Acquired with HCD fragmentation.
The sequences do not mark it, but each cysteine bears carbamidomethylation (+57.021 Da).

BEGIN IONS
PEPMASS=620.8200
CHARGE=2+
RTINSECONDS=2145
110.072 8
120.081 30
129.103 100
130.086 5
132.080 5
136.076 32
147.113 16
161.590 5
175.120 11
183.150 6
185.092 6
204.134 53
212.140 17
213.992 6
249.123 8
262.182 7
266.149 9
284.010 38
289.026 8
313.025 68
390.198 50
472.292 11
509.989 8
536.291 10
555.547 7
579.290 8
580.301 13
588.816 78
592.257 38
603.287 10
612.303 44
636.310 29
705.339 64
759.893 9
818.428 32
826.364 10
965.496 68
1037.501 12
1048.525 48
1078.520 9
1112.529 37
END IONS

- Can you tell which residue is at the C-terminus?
  K, lysine.

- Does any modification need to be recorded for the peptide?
  Yes. Reportable: oxidation on M2.

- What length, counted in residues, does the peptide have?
  Its length is 11 residues.

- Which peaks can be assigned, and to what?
  147.113 [y1], 204.134 [y2], 390.198 [y4], 592.257 [y6], 705.339 [y7], 818.428 [y8], 965.496 [y9], 1112.529 [y10], 536.291 [b4], 1037.501 [b9], 129.103 [y1-18], 130.086 [y1-17], 1048.525 [y10-64], 212.140 [b2-64], 472.292 [b4-64], 588.816 [p-64^2+], 612.303 [p-17^2+], 120.081 [immonium F]

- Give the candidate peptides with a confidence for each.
  KM(ox)FILSDGEGK - 90%

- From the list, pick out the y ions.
  y1, y2, y4, y6, y7, y8, y9 and y10.

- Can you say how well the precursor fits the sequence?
  Error +6.9 ppm vs. calculated m/z 620.8157.

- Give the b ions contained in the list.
  b4 and b9.